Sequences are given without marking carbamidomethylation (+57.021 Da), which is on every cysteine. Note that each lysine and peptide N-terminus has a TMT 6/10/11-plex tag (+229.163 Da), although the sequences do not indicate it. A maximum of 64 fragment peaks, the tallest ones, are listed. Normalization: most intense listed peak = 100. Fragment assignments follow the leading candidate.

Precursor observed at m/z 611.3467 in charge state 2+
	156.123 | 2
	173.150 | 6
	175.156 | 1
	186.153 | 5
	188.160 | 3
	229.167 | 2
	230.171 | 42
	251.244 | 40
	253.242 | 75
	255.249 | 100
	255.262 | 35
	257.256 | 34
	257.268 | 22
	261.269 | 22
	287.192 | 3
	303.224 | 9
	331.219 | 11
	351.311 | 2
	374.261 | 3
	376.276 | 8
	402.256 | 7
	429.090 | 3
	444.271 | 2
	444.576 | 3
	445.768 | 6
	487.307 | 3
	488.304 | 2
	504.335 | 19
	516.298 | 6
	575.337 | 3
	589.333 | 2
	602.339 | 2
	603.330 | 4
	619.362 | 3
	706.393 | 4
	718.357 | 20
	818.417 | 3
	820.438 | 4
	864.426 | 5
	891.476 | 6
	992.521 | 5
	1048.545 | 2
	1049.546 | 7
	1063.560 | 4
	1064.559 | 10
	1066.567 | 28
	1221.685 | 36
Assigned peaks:
376.276,y1 +K
504.335,y2 +Q
619.362,y3 +D
706.393,y4 +S
820.438,y5 +N
891.476,y6 +A
331.219,b1 +T
402.256,b2 +A
516.298,b3 +N
603.330,b4 +S
718.357,b5 +D
487.307,y2-NH3
303.224,a1
374.261,a2
488.304,a3
575.337,a4
602.339,prec-H2O(2+)
1221.685,prec
230.171,tag ion
Potential peptides:
  TANSDQK, confident, 99%
PTMs: only the fixed ones
Elemental formula: C45[13C]8H90N12[15N]2O18
Monoisotopic mass: 1220.6767 Da
Mass error: +1.8 ppm
Bonds covered: 6 of 6
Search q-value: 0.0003
Order not fixed by the main ion series: none

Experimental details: Organism: Cyprinodon variegatus. Liver proteins extracted in urea/thiourea/CHAPS by sonication, acetone precipitated, trypsin digested, TMT10-plex labelled, pooled, high-pH reversed-phase fractionated into 8 fractions; nanoLC (EASY-nLC) ESI-MS/MS on LTQ Orbitrap Elite. The sample: run type: fraction series; material: liver; sex: male; TMT mix: 5 ethinyl estradiol 100 ng/L pools and 5 solvent control (DMSO) pools; time: 7 days exposure. For digestion, trypsin was used. The mass spectrometer was LTQ Orbitrap Elite.